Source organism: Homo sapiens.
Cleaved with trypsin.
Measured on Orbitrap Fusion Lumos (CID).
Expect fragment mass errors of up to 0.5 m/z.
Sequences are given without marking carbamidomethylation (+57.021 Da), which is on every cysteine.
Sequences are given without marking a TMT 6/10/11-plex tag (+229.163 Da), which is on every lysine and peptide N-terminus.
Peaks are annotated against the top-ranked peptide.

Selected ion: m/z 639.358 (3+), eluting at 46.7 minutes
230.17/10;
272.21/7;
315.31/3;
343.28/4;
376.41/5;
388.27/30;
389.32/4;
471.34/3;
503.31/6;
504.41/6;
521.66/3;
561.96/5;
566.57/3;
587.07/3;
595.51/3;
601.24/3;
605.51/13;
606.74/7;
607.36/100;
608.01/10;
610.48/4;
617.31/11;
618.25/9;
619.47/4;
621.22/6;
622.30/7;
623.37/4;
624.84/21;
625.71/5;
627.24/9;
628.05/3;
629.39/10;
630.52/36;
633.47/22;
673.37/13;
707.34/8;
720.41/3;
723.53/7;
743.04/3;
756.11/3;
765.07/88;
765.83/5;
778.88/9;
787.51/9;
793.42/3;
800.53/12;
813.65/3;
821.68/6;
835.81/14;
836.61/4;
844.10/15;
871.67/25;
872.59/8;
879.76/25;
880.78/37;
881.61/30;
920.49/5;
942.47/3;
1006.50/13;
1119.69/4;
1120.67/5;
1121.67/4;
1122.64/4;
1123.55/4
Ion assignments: 388.27: y4; 503.31: y5; 723.53: y12^2+; 787.51: y13^2+; 343.28: b1; 471.34: b2; 629.39: b4; 813.65: b6; 765.07: b10^2+; 800.53: b11^2+; 835.81: b12^2+; 871.67: b13^2+; 778.88: y13-NH3^2+ or y13-H2O^2+; 633.47: precursor-H2O^3+; 389.32: y4 13C
Call: LQGTPSNKEDAAAR
Reliability: almost certain
Formula: C75[13C]8H140N22[15N]2O27; Monoisotopic mass: 1915.0529 Da; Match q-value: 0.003; Source protein: Histone-lysine N-methyltransferase 2D (KMT2D, O14686); Species: Homo sapiens; Order taken from the database: G3-T4, P5-S6, N7-E9